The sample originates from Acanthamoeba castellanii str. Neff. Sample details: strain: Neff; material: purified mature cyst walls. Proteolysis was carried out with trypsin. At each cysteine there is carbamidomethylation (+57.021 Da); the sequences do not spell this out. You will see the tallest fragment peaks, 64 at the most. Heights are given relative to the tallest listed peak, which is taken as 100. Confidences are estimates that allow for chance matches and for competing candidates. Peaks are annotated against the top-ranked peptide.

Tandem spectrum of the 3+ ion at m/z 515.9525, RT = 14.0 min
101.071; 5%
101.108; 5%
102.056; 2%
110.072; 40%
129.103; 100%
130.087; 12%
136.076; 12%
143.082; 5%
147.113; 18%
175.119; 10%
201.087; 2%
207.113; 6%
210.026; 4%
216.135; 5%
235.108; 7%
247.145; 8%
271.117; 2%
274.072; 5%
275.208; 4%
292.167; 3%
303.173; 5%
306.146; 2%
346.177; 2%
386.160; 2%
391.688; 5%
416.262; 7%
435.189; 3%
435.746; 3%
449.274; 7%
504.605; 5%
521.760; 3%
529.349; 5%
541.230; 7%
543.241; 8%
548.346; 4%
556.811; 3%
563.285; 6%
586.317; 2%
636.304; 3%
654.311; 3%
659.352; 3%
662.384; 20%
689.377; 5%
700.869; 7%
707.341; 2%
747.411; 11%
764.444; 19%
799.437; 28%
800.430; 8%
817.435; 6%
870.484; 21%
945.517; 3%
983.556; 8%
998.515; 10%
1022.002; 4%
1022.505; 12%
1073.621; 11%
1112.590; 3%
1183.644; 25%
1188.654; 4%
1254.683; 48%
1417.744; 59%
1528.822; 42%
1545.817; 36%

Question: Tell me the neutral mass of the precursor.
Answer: 1544.836 Da, calculated as (m/z − 1.00728) × 3.

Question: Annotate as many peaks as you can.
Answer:
  101.108 a1
  102.056 imm E
  110.072 imm H
  129.103 y1-H2O
  130.087 y1-NH3
  136.076 imm Y
  143.082 int(AA)
  147.113 y1
  201.087 int(AE)
  207.113 int(YA-CO)
  216.135 y4-H2O^2
  235.108 int(YA)
  275.208 y2
  292.167 b2
  306.146 int(YAA)
  346.177 b3-NH3
  435.189 int(YAAE)
  435.746 y8^2
  449.274 y4
  548.346 y5
  556.811 y10^2
  563.285 b5
  659.352 b6-NH3
  662.384 y6
  700.869 y13-NH3^2
  747.411 b7
  799.437 y7
  870.484 y8
  983.556 y9
  998.515 b9
  1183.644 y11
  1254.683 y12
  1417.744 y13

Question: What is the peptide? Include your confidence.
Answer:
#1 KYAAEIAHNVSSKK (prob. 99%)

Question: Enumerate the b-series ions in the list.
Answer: b2, b5, b7 and b9.